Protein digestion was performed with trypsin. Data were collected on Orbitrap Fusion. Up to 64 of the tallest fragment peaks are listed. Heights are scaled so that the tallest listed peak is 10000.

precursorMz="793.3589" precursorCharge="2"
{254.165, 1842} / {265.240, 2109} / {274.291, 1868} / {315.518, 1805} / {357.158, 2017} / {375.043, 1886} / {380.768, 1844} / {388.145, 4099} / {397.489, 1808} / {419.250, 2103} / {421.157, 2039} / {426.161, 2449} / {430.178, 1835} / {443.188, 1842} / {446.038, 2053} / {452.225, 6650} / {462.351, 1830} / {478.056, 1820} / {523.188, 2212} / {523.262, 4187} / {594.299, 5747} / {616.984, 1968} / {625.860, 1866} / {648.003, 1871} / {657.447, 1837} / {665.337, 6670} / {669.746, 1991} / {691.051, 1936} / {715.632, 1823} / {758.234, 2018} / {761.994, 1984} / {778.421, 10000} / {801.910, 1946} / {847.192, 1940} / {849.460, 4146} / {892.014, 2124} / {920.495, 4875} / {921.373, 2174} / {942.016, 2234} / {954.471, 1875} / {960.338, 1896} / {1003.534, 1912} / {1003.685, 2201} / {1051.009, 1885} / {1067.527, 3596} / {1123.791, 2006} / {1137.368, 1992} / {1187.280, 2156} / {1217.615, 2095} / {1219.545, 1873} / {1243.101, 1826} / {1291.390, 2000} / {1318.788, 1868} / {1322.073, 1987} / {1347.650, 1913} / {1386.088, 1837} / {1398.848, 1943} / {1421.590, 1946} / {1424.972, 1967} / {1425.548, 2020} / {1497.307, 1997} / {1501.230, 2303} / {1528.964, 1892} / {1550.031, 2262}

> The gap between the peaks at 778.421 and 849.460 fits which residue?
The step is 71.039; alanine (A) has residue mass 71.037 and matches it.

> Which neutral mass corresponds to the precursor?
Multiplying (m/z − 1.00728) by 2 gives a neutral mass of 1584.703 Da.

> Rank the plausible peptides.
1. SDNAMM[+15.9949]AALAAAGYGR (99%)

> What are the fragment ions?
b4 (388.145) | AMM[+15.9949]A internal (421.157) | y4 (452.225) | y5 (523.262) | y6 (594.299) | y7 (665.337) | y8 (778.421) | y9 (849.460) | y10 (920.495) | b9 (921.373) | y11-CH4SO (1003.534) | y11 (1067.527)

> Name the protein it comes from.
5-methyltetrahydropteroyltriglutamate--homocysteine S-methyltransferase (CHLRE_03g180750v5, A8JH37), residues 688 to 703.